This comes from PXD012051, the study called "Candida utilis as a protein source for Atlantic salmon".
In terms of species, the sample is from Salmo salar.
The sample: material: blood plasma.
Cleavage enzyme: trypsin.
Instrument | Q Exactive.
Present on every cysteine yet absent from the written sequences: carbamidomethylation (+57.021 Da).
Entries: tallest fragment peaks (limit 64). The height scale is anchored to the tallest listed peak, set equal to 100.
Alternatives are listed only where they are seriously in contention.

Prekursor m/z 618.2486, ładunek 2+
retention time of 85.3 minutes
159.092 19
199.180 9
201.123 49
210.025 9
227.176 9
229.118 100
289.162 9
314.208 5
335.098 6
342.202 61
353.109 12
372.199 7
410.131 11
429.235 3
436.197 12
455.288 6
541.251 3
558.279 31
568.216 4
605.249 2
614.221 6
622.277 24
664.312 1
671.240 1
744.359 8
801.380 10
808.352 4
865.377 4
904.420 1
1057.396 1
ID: [Gln->pyro-Glu]-QDGSGWWM[Oxidation]NR
Estimated confidence: 99%
Alternatives: none close
Chemical formula: C53H70N16O17S; Precursor mass error: +0.1 ppm; Backbone bonds with an ion: 5 of 9; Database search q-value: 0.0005; Measured neutral mass: 1234.483 Da; Residues the ladder does not order: Q1-S4, N9-R10
Interpreted peaks: 289.162 [y2]; 436.197 [y3]; 622.277 [y4]; 808.352 [y5]; 865.377 [y6]; 614.221 [b6]; 372.199 [y3-CH4SO]; 558.279 [y4-CH4SO]; 605.249 [y4-NH3]; 744.359 [y5-CH4SO]; 801.380 [y6-CH4SO]; 353.109 [b4-H2O]; 410.131 [b5-H2O]; 159.092 [imm(W)]